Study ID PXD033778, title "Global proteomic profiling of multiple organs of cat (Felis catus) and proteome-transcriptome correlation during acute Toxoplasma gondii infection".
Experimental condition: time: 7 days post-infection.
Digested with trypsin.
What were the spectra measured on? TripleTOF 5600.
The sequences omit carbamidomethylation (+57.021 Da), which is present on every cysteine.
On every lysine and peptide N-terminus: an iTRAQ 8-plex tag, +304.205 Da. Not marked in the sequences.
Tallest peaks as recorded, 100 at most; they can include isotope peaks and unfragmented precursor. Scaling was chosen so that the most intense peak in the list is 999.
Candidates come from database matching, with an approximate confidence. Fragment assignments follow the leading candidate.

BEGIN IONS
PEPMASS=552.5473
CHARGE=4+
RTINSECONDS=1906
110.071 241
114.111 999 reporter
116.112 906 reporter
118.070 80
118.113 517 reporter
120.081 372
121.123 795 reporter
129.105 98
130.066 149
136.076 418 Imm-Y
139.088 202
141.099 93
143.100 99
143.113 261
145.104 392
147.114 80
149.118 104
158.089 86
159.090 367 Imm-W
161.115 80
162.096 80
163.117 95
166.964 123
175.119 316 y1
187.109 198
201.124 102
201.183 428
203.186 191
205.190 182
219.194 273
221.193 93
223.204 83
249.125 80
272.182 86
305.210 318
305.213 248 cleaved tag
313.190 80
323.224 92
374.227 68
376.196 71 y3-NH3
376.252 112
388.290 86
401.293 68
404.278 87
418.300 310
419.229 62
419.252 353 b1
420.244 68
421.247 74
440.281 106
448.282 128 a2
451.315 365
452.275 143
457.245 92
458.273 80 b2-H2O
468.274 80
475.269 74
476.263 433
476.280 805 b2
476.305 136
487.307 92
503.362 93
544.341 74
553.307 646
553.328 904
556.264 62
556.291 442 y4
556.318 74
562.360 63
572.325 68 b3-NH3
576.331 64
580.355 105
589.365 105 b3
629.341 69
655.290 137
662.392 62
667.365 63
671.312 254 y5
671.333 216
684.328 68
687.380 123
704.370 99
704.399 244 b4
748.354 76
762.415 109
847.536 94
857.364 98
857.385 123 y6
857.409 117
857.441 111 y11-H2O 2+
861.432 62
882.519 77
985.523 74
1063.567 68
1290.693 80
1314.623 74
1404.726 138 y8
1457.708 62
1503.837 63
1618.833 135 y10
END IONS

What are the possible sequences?
NGIDVDKWDYFAR [99%]

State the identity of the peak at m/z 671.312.
What appears at m/z 671.312 is y5, namely the last 5 residues (DYFAR), charge 1+.

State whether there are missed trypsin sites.
Total missed: 1 (after K7).

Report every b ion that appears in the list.
b1, b2, b3 and b4.

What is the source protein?
Deoxynucleoside triphosphate triphosphohydrolase SAMHD1 (SAMHD1, A0ABI8AJ15), residues 306 to 318.